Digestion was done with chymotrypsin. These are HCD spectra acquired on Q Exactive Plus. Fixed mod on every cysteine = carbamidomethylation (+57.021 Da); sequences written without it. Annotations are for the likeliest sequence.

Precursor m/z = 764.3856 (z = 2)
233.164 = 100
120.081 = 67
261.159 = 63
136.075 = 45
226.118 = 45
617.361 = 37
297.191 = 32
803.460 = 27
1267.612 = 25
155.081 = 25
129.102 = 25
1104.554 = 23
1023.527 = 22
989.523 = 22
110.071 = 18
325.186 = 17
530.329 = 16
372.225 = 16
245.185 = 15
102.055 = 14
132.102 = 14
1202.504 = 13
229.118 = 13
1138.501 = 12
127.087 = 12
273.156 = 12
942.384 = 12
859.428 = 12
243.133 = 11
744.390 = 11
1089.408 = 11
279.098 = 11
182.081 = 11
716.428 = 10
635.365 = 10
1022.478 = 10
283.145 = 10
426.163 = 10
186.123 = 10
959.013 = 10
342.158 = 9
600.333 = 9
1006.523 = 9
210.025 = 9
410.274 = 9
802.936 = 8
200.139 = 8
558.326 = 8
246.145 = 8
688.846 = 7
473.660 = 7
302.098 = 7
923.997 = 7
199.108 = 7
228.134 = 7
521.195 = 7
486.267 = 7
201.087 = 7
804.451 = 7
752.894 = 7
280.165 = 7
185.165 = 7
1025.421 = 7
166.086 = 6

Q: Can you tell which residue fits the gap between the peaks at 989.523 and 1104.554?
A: It works out to 115.031, which fits aspartate (D) (residue mass 115.027).

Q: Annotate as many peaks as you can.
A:
132.102  y1 +L
246.145  y2 +N
530.329  y5 +GKV
617.361  y6 +S
716.428  y7 +V
803.460  y8 +S
989.523  y10 +GE
1104.554  y11 +D
1267.612  y12 +Y
261.159  b2 +LF
228.134  y2-18
229.118  y2-17
600.333  y6-17
233.164  a2
186.123  int GK
273.156  int SGK
279.098  int YD
302.098  int DGE
372.225  int VSGK
426.163  int FYD
102.055  immonium E
120.081  immonium F
136.075  immonium Y

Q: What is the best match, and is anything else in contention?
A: LFYDGESVSGKVNL
Estimated probability: 99%